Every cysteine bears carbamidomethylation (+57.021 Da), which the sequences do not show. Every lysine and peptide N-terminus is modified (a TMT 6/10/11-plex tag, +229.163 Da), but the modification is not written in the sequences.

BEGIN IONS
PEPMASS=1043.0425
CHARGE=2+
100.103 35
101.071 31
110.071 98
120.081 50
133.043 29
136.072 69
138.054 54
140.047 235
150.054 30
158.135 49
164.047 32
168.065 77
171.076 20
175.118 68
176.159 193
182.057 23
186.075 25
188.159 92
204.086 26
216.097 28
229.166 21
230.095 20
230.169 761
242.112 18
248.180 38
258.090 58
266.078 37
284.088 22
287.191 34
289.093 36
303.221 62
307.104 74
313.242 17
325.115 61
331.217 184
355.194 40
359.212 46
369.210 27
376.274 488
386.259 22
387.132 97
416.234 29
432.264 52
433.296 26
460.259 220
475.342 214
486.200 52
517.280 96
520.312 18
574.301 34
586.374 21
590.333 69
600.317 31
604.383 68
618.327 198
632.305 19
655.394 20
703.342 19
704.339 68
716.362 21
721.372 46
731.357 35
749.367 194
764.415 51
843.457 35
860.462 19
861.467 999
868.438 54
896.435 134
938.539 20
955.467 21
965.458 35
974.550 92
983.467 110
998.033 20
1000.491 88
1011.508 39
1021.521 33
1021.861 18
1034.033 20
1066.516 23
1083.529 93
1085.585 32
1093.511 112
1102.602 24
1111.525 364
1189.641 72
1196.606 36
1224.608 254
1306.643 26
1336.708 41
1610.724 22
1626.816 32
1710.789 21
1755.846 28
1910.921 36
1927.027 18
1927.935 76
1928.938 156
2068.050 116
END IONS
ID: TEGTMFSQIPCEVK
Confidence: 99%
Modifications: only the fixed ones
Chemical formula: C85[13C]8H151N19[15N]2O28S2
Calculated mass: 2084.0688 Da
Error: +0.8 ppm
Backbone bonds with an ion: 13 of 13
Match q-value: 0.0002
Taxon: Nematostella vectensis
Neutral mass: 2084.070 Da
Peak labels:
861.467 → y5
230.169 → cleaved tag
376.274 → y1
1111.525 → b8
1224.608 → b9
460.259 → b2
475.342 → y2
618.327 → b4
749.367 → b5
331.217 → b1
896.435 → b6
1093.511 → b8-18
983.467 → b7
387.132 → internal PCE
517.280 → b3
1083.529 → a8
974.550 → y6
1189.641 → y8
590.333 → a4
604.383 → y3
303.221 → a1
258.090 → internal PC
868.438 → a6
432.264 → a2
486.200 → internal PCEV
764.415 → y4
120.081 → imm F
721.372 → a5
1336.708 → y9
1196.606 → a9
965.458 → b7-18
843.457 → y5-18
731.357 → b5-18
1085.585 → y7-17
600.317 → b4-18
101.071 → imm Q
133.043 → imm C(cam)
216.097 → internal SQ
1102.602 → y7
1610.724 → b12
955.467 → a7
586.374 → y3-18
230.095 → internal PC-28
1034.033 → parent-18^2

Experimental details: Origin (species): Nematostella vectensis. Sample conditions: material: decellularized mesoglea (extracellular matrix). Proteins were digested with trypsin. The data come from Q Exactive.